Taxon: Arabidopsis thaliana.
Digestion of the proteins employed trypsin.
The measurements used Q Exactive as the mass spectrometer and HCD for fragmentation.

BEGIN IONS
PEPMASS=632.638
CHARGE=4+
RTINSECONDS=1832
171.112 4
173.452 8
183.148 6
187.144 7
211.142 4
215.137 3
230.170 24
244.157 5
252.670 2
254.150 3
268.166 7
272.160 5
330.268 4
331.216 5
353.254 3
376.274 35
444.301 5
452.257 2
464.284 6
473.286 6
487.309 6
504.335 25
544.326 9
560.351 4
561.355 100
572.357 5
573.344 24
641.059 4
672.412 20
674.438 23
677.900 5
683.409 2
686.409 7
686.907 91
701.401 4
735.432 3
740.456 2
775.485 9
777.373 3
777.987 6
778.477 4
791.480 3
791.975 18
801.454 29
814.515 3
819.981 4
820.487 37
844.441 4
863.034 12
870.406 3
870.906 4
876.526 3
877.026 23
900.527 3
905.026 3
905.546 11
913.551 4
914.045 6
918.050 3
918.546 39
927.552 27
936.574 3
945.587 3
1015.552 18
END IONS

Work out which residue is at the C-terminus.
It is lysine (K).

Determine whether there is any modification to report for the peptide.
Yes, a TMT 6/10/11-plex tag on the N-terminus, a TMT 6/10/11-plex tag on K8 and a TMT 6/10/11-plex tag on K17.

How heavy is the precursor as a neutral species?
It is 2526.523 Da, since (m/z − 1.00728) × 4 gives that value.

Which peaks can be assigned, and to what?
171.112 -> int. LG | 183.148 -> int. PL-CO | 187.144 -> int. LT-CO | 211.142 -> int. PL | 215.137 -> int. LT | 230.170 -> intact tag | 244.157 -> y2-NH3++ | 252.670 -> y2++ | 254.150 -> int. GLT-H2O | 268.166 -> int. PLG | 272.160 -> int. GLT | 331.216 -> b1+ | 376.274 -> y1+ | 444.301 -> b2+ | 487.309 -> y2-NH3+ | 504.335 -> y2+ | 544.326 -> y3-NH3+ | 561.355 -> y3+ | 572.357 -> int. VDK(tmt) | 573.344 -> b3+ | 672.412 -> b4+ | 674.438 -> y4+ | 677.900 -> b8-H2O++ | 686.907 -> b8++ | 701.401 -> int. EVDK(tmt) | 735.432 -> b9++ | 775.485 -> y5+ | 791.975 -> b10++ | 801.454 -> b5+ | 814.515 -> y11++ | 820.487 -> b11++ | 877.026 -> b12++ | 900.527 -> b6+ | 918.546 -> b13-H2O++ | 927.552 -> b13++ | 945.587 -> y7+ | 1015.552 -> b7+

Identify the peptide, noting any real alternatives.
(tmt)-TIEVEVDK(tmt)PLGLTLGQK(tmt) [99%]

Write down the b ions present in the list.
b1, b2, b3, b4, b5, b6, b7, b8, b9, b10, b11, b12 and b13.

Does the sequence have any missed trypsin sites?
No, none.

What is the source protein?
Rubredoxin family protein (AN1_LOCUS22495, A0A5S9Y595), residues 85 to 101; it is shared, with other genes numbering 2.